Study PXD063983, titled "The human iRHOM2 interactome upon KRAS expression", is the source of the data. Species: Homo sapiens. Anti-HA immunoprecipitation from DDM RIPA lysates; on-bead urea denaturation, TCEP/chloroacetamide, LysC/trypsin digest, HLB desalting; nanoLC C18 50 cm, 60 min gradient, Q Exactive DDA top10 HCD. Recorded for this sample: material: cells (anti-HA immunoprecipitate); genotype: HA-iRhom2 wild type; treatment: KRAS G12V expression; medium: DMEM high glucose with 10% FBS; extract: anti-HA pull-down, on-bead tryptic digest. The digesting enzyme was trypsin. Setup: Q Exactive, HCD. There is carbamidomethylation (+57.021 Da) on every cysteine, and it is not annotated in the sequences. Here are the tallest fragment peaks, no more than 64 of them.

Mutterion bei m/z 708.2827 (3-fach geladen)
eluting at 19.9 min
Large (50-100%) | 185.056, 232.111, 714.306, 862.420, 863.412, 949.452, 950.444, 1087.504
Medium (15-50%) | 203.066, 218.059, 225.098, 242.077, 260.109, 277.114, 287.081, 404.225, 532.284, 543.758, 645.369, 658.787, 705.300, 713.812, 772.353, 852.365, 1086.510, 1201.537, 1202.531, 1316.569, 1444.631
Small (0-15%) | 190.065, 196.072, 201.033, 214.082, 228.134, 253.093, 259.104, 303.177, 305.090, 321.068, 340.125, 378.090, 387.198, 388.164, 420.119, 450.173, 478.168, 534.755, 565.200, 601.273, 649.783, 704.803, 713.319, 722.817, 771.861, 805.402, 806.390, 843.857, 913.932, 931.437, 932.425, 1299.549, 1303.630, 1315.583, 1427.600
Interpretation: DSGCCVQN[+0.9840]DHSGCIQTQR (prob. 0.98)
Modified residues: deamidation on N8 | Calculated monoisotopic mass: 2121.8262 Da | Precursor error: +0.0 ppm | Matched intensity: 77% | Backbone bonds with an ion: 14 of 17 | Order not fixed by the main ion series: D1-S2, G3-C4, Q17-R18
Ions assigned: b2-H2O = 185.056 | int(GC-CO) = 190.065 | b2 = 203.066 | int(GC) = 218.059 | int(HS) = 225.098 | int(VQ) = 228.134 | int(CV-CO) = 232.111 | b3-H2O = 242.077 | int(DH) = 253.093 | int(CV) = 260.109 | int(SGC-H2O) = 287.081 | y2 = 303.177 | int(SGC) = 305.090 | int(CC) = 321.068 | int(DHS) = 340.125 | int(GCC) = 378.090 | y3-NH3 = 387.198 | int(CVQ) = 388.164 | y3 = 404.225 | b4 = 420.119 | y4 = 532.284 | y9-H2O^2 = 534.755 | y9^2 = 543.758 | y10^2 = 601.273 | y5 = 645.369 | y11-H2O^2 = 649.783 | y11^2 = 658.787 | y12-H2O^2 = 713.812 | y12-NH3^2 = 714.306 | y12^2 = 722.817 | y13^2 = 772.353 | y6 = 805.402 | y14-NH3^2 = 843.857 | y14^2 = 852.365 | y7 = 862.420 | y8-H2O = 931.437 | y8-NH3 = 932.425 | y8 = 949.452 | y9 = 1086.510 | y9 isotope = 1087.504 | y10 = 1201.537 | y10 isotope = 1202.531 | y11-NH3 = 1299.549 | y11 = 1316.569 | y12-NH3 = 1427.600 | y12 = 1444.631